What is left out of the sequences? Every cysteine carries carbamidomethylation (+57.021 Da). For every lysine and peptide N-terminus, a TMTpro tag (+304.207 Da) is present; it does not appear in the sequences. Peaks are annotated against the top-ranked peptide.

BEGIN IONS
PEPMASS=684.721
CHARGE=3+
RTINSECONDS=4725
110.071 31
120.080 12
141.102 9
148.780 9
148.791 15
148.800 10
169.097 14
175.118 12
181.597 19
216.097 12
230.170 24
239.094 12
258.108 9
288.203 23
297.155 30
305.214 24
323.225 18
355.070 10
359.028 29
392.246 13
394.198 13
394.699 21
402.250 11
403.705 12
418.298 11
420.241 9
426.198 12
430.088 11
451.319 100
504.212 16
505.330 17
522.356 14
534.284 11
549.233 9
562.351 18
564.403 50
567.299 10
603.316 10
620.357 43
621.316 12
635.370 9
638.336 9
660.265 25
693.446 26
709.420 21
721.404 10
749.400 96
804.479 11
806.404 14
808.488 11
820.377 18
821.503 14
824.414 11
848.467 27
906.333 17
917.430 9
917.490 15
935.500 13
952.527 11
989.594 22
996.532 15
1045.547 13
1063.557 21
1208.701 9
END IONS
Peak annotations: 451.319 y1+ +K; 564.403 y2+ +L; 693.446 y3+ +E; 821.503 y4+ +Q; 989.594 y6+ +PA; 392.246 b1+ +S; 505.330 b2+ +L; 620.357 b3+ +D; 749.400 b4+ +E; 848.467 b5+ +V; 935.500 b6+ +S; 1063.557 b7+ +Q; 804.479 y4-NH3+; 402.250 y4-H2O++; 917.490 b6-H2O+; 1045.547 b7-H2O+; 721.404 a4+; 141.102 internal PA-CO; 169.097 internal PA; 216.097 internal SQ; 258.108 internal QE; 297.155 internal QPA; 426.198 internal PAQE; 305.214 cleaved tag
Leading candidate: SLDEVSQPAQELK
Reliability: very strong, 99%
Alternatives: none close
Formula: C77[13C]14H152N18[15N]4O30
Monoisotopic mass: 2051.1396 Da
Backbone bonds with an ion: 11 of 12
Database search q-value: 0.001
Taxon: Mus musculus
Measured neutral mass: 2051.141 Da
Residues the ladder does not order: P8-A9

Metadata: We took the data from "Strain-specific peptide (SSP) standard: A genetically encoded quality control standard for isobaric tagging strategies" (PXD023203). Biological source: Mus musculus. The sample: material: liver; mixed channels: liver from 8 mouse strains (129S1/SvImJ, A/J, C57BL/6J, CAST/EiJ, NOD/ShiLtJ, NZO/HlLtJ, PWK/PhJ, WSB/EiJ). Digestion enzyme: trypsin. Setup: Orbitrap Eclipse, HCD.